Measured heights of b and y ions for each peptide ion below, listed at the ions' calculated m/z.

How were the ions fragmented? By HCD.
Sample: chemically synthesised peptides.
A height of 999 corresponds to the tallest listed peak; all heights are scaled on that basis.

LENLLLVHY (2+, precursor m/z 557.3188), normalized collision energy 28
'182.081': 47 [y1]
'243.134': 999 [b2]
'319.140': 791 [y2]
'322.692': 3 [y5²⁺]
'357.177': 616 [b3]
'379.234': 11 [y6²⁺]
'418.208': 344 [y3]
'436.255': 27 [y7²⁺]
'466.782': 28 [b8²⁺]
'470.261': 220 [b4]
'500.777': 20 [y8²⁺]
'531.293': 557 [y4]
'583.345': 83 [b5]
'644.377': 684 [y5]
'696.429': 25 [b6]
'757.461': 216 [y6]
'795.497': 10 [b7]
'871.504': 920 [y7]
'932.556': 10 [b8]
'1000.546': 202 [y8]

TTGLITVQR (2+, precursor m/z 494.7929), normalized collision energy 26
'203.103': 369 [b2]
'260.124': 142 [b3]
'303.178': 53 [y2]
'308.692': 24 [y5²⁺]
'365.235': 9 [y6²⁺]
'373.208': 194 [b4]
'393.745': 16 [y7²⁺]
'402.246': 99 [y3]
'444.269': 57 [y8²⁺]
'486.292': 154 [b5]
'503.294': 644 [y4]
'587.340': 8 [b6]
'616.378': 687 [y5]
'686.408': 3 [b7]
'729.462': 106 [y6]
'786.483': 999 [y7]
'814.467': 3 [b8]
'887.531': 36 [y8]

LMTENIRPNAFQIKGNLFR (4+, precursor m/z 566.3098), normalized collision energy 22
'175.119': 4 [y1]
'218.139': 9 [y3²⁺]
'245.132': 73 [b2]
'346.180': 9 [b3]
'429.729': 4 [b7²⁺]
'475.222': 2 [b4]
'488.290': 3 [y8²⁺]
'520.963': 10 [y13³⁺]
'549.314': 3 [y4]
'558.658': 11 [y14³⁺]
'596.672': 30 [y15³⁺]
'597.343': 8 [y10²⁺]
'606.336': 10 [y5]
'639.687': 56 [y16³⁺]
'644.329': 3 [b11²⁺]
'673.369': 999 [y17³⁺]
'702.891': 9 [y12²⁺]
'717.049': 205 [y18³⁺]
'734.431': 3 [y6]
'847.515': 3 [y7]

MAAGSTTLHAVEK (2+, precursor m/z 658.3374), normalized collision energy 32
'147.113': 360 [y1]
'203.085': 999 [b2]
'274.122': 443 [b3]
'276.155': 206 [y2]
'331.143': 79 [b4]
'375.224': 98 [y3]
'418.175': 43 [b5]
'446.261': 191 [y4]
'449.753': 56 [y8²⁺]
'493.269': 86 [y9²⁺]
'521.780': 217 [y10²⁺]
'557.299': 513 [y11²⁺]
'583.320': 327 [y5]
'592.817': 261 [y12²⁺]
'696.404': 190 [y6]
'797.452': 269 [y7]
'898.499': 302 [y8]
'941.451': 107 [b10]
'985.531': 218 [y9]
'1040.519': 76 [b11]
'1042.553': 533 [y10]
'1113.590': 595 [y11]
'1169.562': 50 [b12]
'1184.627': 220 [y12]

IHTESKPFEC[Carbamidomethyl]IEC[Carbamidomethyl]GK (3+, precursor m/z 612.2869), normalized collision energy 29
'147.113': 110 [y1]
'204.134': 43 [y2]
'251.150': 138 [b2]
'352.198': 23 [b3]
'364.165': 49 [y3]
'493.208': 34 [y4]
'570.247': 57 [y9²⁺]
'606.292': 999 [y5]
'634.294': 28 [y10²⁺]
'677.810': 40 [y11²⁺]
'766.322': 95 [y6]
'792.855': 248 [y13²⁺]
'861.385': 66 [y14²⁺]
'1139.486': 75 [y9]

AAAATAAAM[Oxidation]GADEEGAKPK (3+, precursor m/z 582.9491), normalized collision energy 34
'143.081': 999 [b2]
'147.113': 434 [y1]
'214.119': 893 [b3]
'244.166': 729 [y2]
'500.319': 436 [y5]
'574.766': 355 [y11²⁺]
'610.285': 578 [y12²⁺]
'645.803': 905 [y13²⁺]
'681.322': 775 [y14²⁺]
'731.846': 694 [y15²⁺]
'767.364': 420 [y16²⁺]
'802.883': 632 [y17²⁺]
'873.431': 458 [y8]
'1001.490': 739 [y10]
'1148.525': 279 [y11]

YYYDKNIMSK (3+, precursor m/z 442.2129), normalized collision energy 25
'147.113': 116 [y1]
'234.145': 127 [y2]
'327.134': 106 [b2]
'360.707': 65 [y6²⁺]
'365.185': 129 [y3]
'418.221': 80 [y7²⁺]
'478.269': 52 [y4]
'499.752': 999 [y8²⁺]
'581.284': 611 [y9²⁺]
'592.312': 93 [y5]
'720.407': 76 [y6]
'733.319': 12 [b5]
'835.434': 135 [y7]
'847.362': 13 [b6]
'998.498': 17 [y8]

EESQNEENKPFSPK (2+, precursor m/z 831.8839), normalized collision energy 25
'244.166': 614 [y2]
'259.092': 75 [b2]
'331.198': 169 [y3]
'575.319': 699 [y5]
'595.296': 133 [y10²⁺]
'659.325': 204 [y11²⁺]
'702.841': 999 [y12²⁺]
'703.414': 82 [y6]
'717.269': 78 [b6]
'767.363': 276 [y13²⁺]
'817.457': 168 [y7]
'846.311': 71 [b7]
'946.499': 207 [y8]
'1075.542': 226 [y9]
'1088.449': 99 [b9]
'1189.585': 295 [y10]
'1332.570': 100 [b11]
'1404.675': 167 [y12]
'1419.602': 204 [b12]

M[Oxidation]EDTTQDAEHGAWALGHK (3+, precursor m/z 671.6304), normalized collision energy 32
'147.113': 195 [y1]
'277.085': 361 [b2]
'284.172': 161 [y2]
'341.193': 271 [y3]
'392.112': 251 [b3]
'454.277': 170 [y4]
'488.759': 334 [y9²⁺]
'493.160': 102 [b4]
'525.314': 167 [y5]
'588.799': 241 [y11²⁺]
'646.313': 363 [y12²⁺]
'710.342': 276 [y13²⁺]
'711.394': 232 [y6]
'760.866': 602 [y14²⁺]
'782.431': 114 [y7]
'811.390': 690 [y15²⁺]
'839.452': 578 [y8]
'868.903': 999 [y16²⁺]
'933.424': 289 [y17²⁺]
'976.511': 250 [y9]
'1105.554': 101 [y10]
'1291.618': 52 [y12]

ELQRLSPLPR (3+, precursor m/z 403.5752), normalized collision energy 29
'136.589': 3 [y2²⁺]
'175.119': 100 [y1]
'241.658': 90 [y4²⁺]
'243.134': 6 [b2]
'272.172': 384 [y2]
'285.174': 32 [y5²⁺]
'385.256': 89 [y3]
'419.767': 120 [y7²⁺]
'482.309': 999 [y4]
'483.796': 335 [y8²⁺]
'527.294': 7 [b4]
'540.338': 87 [y9²⁺]
'569.341': 113 [y5]
'640.378': 8 [b5]
'682.425': 41 [y6]
'727.410': 21 [b6]

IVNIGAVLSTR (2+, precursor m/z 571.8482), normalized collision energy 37
'175.119': 83 [y1]
'213.160': 333 [b2]
'276.167': 29 [y2]
'327.203': 376 [b3]
'363.199': 68 [y3]
'440.287': 10 [b4]
'476.283': 117 [y4]
'497.308': 3 [b5]
'515.306': 3 [y10²⁺]
'568.345': 12 [b6]
'575.351': 122 [y5]
'646.388': 132 [y6]
'667.414': 2 [b7]
'703.410': 999 [y7]
'816.494': 220 [y8]
'930.537': 585 [y9]
'1029.605': 61 [y10]

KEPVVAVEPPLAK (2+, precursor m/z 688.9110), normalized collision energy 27
'147.113': 84 [y1]
'218.150': 93 [y2]
'258.145': 174 [b2]
'355.198': 11 [b3]
'428.287': 32 [y4]
'454.266': 105 [b4]
'462.282': 21 [y9²⁺]
'475.271': 16 [b9²⁺]
'523.798': 26 [b10²⁺]
'525.340': 717 [y5]
'553.334': 167 [b5]
'560.342': 999 [y11²⁺]
'580.340': 11 [b11²⁺]
'615.858': 14 [b12²⁺]
'624.372': 78 [b6]
'624.864': 102 [y12²⁺]
'654.382': 260 [y6]
'723.440': 84 [b7]
'753.451': 306 [y7]
'824.488': 555 [y8]
'852.483': 226 [b8]
'923.556': 481 [y9]
'949.535': 13 [b9]
'1022.624': 74 [y10]
'1119.677': 869 [y11]
'1159.672': 35 [b11]
'1230.709': 74 [b12]
'1248.720': 104 [y12]